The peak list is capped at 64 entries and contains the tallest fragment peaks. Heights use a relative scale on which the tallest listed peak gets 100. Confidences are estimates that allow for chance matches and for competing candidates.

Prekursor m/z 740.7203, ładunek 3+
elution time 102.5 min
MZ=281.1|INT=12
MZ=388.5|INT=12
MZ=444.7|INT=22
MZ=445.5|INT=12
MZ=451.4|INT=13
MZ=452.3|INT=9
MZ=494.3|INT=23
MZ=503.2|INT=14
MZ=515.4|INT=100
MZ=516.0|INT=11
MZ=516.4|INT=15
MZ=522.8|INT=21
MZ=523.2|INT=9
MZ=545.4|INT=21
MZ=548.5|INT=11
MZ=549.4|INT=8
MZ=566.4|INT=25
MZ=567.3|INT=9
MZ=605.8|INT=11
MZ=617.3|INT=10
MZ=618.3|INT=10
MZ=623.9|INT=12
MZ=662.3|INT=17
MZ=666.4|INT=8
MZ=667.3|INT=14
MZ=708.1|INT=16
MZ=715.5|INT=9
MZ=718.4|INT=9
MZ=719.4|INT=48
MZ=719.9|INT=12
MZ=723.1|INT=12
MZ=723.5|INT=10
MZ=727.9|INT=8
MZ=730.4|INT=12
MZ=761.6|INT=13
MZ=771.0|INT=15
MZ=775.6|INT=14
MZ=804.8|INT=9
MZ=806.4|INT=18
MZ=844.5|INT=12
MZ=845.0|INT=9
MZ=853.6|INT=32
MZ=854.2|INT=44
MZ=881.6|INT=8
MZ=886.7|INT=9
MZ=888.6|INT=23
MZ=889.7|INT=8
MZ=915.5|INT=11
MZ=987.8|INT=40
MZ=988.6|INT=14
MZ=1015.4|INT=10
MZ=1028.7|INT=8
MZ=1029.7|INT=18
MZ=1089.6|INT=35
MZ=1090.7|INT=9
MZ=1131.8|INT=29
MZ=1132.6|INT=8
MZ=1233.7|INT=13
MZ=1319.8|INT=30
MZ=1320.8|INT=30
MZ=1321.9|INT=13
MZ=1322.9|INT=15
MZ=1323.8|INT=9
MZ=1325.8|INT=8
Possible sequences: {"(+304.21)-GNWLLVGSPWSGFPENR": 0.99}
PTMs: a TMTpro tag on the N-terminus | Theoretical neutral mass: 2219.1448 Da | Share of listed intensity explained: 47% | Bond coverage: 7 of 16 | Protein match: Integrin alpha-2 (ITGA2, P17301) | Residues: 60-76 | Taxon: Homo sapiens | Observed mass: 2219.139 Da
Annotated peaks:
y4	515.4
y9++	545.4
b8++	566.4
y11++	617.3
y5 or b3	662.3
y12++	667.3
b10++	708.1
y6	719.4
y13++	723.5
b12-H2O++ or y14-H2O++	771.0
b4	775.6
y7	806.4
b13++	853.6
b5	888.6
b5 isotope	889.7
b6	987.8
b6 isotope	988.6
y9	1089.6
y9 isotope	1090.7
b8	1131.8
y11	1233.7

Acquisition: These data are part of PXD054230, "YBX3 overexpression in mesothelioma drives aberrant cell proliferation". The sample under study is from Homo sapiens. Recorded for this sample: material: cultured cells; extract: OOPS interface (RNA-bound proteins); mixed conditions: mesothelioma patient-derived cell lines 7T, 8T, 13T and healthy primary control cells. Digestion of the proteins employed trypsin. Run on Orbitrap Fusion Lumos, fragmented with CID. Expect fragment mass errors of up to 0.5 m/z.